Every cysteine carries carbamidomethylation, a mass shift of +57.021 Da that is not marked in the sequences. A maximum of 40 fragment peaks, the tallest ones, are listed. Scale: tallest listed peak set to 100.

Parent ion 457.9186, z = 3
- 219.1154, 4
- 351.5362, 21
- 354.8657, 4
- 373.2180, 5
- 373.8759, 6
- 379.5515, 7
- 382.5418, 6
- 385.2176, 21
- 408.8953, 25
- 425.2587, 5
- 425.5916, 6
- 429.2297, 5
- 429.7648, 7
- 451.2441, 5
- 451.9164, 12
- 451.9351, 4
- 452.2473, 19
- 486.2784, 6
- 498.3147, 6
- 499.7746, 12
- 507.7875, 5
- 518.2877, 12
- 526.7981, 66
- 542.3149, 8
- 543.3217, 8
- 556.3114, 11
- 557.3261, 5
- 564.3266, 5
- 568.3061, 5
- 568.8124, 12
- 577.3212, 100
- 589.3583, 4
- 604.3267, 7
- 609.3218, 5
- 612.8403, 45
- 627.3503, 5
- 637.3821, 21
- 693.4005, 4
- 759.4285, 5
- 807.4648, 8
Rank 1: FATHGLTEALRR (prob. 0.90)
Modifications: none | Calculated monoisotopic mass: 1370.7419 Da | Share of listed intensity explained: 69% | Bond coverage: 5 of 11 | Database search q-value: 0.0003 | Observed mass: 1370.734 Da | Stretches of unproven order: H4-G5, T7-R12
Peak identities: 577.3212 [y10++], 526.7981 [y9++], 612.8403 [y11++], 408.8953 [y11+++], 385.2176 [y10+++], 351.5362 [y9+++], 452.2473 [precursor-NH3+++], 568.8124 [y10-NH3++], 451.9164 [precursor-H2O+++], 518.2877 [y9-NH3++], 604.3267 [y11-NH3++], 429.7648 [y7++], 498.3147 [y4-NH3], 373.2180 [y6++], 627.3503 [y5-NH3], 219.1154 [b2]

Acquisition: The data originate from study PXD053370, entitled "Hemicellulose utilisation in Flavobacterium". Species: Flavobacterium sp. F52. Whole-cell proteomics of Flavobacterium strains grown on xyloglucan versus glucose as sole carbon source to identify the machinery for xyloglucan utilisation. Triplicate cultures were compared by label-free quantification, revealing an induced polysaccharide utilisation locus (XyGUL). Sample details: strain: DSM2064 (UW101); material: whole cells; medium: minimal A medium with xyloglucan. Digestion of the proteins employed trypsin. The instrument was Orbitrap Fusion.